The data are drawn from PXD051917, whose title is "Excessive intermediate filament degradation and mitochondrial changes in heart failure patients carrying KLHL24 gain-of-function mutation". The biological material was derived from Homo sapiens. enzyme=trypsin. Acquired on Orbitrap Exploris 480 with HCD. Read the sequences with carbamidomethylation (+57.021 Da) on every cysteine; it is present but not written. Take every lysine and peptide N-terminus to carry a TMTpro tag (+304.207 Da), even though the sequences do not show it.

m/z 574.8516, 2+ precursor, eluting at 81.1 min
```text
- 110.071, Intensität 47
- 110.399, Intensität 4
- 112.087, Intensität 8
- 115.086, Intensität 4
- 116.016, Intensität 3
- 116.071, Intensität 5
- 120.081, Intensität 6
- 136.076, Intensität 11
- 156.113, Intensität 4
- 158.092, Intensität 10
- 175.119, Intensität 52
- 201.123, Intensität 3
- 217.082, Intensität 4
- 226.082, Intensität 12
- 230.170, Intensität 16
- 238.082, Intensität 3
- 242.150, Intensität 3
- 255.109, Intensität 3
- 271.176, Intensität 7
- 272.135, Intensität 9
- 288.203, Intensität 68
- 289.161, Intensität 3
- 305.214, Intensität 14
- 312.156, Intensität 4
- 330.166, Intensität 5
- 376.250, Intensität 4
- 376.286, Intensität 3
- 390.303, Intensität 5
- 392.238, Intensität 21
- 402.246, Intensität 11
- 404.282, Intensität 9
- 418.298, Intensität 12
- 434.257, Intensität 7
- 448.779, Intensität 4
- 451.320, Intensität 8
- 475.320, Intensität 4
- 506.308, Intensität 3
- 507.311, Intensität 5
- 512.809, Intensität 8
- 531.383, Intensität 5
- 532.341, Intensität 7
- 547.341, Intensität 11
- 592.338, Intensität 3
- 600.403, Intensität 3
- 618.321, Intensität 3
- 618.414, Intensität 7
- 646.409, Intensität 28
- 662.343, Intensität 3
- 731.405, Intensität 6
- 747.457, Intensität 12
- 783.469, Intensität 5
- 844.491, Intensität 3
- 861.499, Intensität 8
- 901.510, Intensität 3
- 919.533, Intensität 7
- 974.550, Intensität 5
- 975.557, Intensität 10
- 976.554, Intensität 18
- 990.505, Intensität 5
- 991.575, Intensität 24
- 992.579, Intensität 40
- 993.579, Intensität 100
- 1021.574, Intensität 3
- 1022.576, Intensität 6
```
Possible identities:
1) IISEINR (confidence 0.98)
Modified residues: only the fixed ones | Elemental formula: C44[13C]7H90N12[15N]2O15 | Explained intensity: 22% | Bond coverage: 6 of 6 | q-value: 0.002 | Order not shown by the fragments: none
Ions assigned:
- 175.119: y1
- 289.161: y2
- 402.246: y3
- 618.321: y5
- 731.405: y6
- 418.298: b1
- 531.383: b2
- 618.414: b3
- 747.457: b4
- 158.092: y1-NH3
- 272.135: y2-NH3
- 600.403: b3-H2O
- 390.303: a1
- 112.087: Imm-R-NH3
- 305.214: whole tag